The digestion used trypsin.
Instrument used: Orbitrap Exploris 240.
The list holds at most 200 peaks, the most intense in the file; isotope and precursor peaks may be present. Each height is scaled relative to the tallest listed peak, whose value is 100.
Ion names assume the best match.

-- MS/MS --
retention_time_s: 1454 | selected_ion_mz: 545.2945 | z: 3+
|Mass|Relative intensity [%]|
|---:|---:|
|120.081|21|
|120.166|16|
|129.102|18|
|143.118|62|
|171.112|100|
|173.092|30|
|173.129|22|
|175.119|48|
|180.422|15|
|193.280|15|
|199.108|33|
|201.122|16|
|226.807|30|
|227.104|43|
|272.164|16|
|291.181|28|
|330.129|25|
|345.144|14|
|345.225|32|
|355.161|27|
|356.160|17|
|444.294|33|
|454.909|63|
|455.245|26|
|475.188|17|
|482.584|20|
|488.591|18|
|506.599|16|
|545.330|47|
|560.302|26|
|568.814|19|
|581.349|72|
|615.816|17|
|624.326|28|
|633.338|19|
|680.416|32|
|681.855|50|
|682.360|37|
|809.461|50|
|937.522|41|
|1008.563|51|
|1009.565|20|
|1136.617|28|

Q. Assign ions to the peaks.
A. 143.118 a2, 171.112 b2, 173.092 internal AT, 175.119 y1, 199.108 internal TP, 227.104 internal PE, 272.164 b3, 291.181 y5++, 345.225 y3, 355.161 internal PEQ, 444.294 y4, 454.909 y12+++, 455.245 y12+++ iso1, 488.591 y13+++, 560.302 y10-NH3++, 568.814 y10++, 581.349 y5, 624.326 y11-H2O++, 633.338 y11++, 680.416 y6, 681.855 y12++, 682.360 y12++ iso1, 809.461 y7, 937.522 y8, 1008.563 y9, 1009.565 y9 iso1, 1136.617 y10

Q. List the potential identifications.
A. VATPEQAQEVHVAVR
How sure: 99%